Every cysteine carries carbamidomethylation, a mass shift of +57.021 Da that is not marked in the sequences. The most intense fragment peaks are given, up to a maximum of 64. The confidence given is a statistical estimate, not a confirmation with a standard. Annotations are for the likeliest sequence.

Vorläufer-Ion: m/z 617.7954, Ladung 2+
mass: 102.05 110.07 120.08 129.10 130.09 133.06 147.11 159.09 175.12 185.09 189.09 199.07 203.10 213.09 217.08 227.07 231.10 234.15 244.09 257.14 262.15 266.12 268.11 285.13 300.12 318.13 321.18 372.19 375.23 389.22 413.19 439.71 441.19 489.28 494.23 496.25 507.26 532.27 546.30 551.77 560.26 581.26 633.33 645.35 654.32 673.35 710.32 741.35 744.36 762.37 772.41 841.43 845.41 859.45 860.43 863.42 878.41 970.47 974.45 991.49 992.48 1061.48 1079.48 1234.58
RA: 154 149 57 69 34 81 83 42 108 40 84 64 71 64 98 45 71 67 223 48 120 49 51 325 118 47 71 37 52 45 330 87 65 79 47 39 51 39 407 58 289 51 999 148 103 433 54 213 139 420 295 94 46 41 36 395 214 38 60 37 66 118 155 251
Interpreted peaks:
147.11	y1 +K
234.15	y2 +S
321.18	y3 +S
507.26	y4 +W
654.32	y5 +F
741.35	y6 +S
878.41	y7 +H
439.71	y7²⁺
991.49	y8 +L
496.25	y8²⁺
244.09	b2 +DQ
494.23	b4 +LH
581.26	b5 +S
129.10	y1-H2O
130.09	y1-NH3
551.77	y9-NH3²⁺
227.07	b2-NH3
710.32	b6-H2O
1234.58	precursor
110.07	Imm-H
120.08	Imm-F
159.09	Imm-W
Peptide: DQLHSFWSSK
Posterior probability: 0.99
PTMs: none | Intensity explained: 24% | Cleavages seen: 8 of 9 | Neutral mass: 1233.576 Da

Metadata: Cell lysate digested and fractionated offline (about 48 fractions); fractions analysed by LC-MS/MS on an Orbitrap Fusion Lumos, processed with MaxQuant. Protein cleavage by trypsin. Data were collected on Orbitrap Fusion Lumos.